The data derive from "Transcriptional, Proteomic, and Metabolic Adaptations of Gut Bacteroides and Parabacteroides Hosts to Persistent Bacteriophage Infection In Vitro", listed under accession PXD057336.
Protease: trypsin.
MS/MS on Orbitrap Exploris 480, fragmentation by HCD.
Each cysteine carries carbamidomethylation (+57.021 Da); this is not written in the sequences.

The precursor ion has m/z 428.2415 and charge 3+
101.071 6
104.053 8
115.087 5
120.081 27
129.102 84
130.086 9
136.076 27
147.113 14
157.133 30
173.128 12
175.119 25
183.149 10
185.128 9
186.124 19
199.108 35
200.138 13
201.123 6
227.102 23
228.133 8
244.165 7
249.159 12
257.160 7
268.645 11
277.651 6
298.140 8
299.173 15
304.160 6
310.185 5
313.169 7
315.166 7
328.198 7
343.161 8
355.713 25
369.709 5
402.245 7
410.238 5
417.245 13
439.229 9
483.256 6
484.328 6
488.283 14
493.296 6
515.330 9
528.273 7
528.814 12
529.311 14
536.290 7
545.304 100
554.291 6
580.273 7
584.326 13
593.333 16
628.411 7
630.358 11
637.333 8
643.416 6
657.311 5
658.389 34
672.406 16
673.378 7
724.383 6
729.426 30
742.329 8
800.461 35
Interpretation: PEAGKAALGALER [0.99]
Chemical formula: C55H95N17O18 | Calculated monoisotopic mass: 1281.7041 Da | Precursor error: -1.1 ppm | Bond coverage: 11 of 12 | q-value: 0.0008 | Neutral mass: 1281.703 Da | Cleavage: one end was not made by the enzyme | Stretches of unproven order: G4-K5
Interpreted peaks: y(1) (175.119), y(2) (304.160), y(3) (417.245), y(4) (488.283), y(5) (545.304), y(6) (658.389), y(7) (729.426), y(8) (800.461), y(10)^2 (493.296), y(11)^2 (528.814), y(12)^2 (593.333), b(2) (227.102), b(3) (298.140), b(5) (483.256), b(6) (554.291), b(6)^2 (277.651), b(7)^2 (313.169), b(8)^2 (369.709), y(5)-17 (528.273), y(12)-18^2 (584.326), b(6)-18^2 (268.645), a(2) (199.108), internal-AL-28 (157.133), internal-AL (185.128), internal-GK (186.124), internal-KA (200.138), internal-AGK (257.160), internal-AGKA (328.198), y(11)^2 isotope (529.311)